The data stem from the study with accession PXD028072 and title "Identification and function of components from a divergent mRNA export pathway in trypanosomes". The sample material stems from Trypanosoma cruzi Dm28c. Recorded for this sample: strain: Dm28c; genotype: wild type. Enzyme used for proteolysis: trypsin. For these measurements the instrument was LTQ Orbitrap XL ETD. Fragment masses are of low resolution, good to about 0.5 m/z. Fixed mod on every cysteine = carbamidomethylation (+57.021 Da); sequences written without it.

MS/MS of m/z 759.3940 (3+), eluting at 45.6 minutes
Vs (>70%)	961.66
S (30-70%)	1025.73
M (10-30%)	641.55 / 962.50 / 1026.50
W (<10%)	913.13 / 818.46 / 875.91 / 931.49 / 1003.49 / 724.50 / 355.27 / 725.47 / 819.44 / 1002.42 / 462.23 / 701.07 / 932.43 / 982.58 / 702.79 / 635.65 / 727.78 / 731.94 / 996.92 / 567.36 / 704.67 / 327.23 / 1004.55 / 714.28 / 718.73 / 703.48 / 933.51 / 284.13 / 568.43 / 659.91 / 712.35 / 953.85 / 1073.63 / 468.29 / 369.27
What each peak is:
913.13  y17²⁺
961.66  y18²⁺ +P
641.55  y18³⁺
996.92  y19²⁺ +A
1025.73  y20²⁺ +G
355.27  b4
327.23  a4
Peptide matches:
1. LIGAPPGYVGHEEGGQLTEPVR (prob. 90%)
Calculated monoisotopic mass: 2275.1597 Da; Precursor mass error: +0.2 ppm; Intensity explained: 64%; Bond coverage: 4 of 21; Observed mass: 2275.160 Da; Stretches of unproven order: P6-R22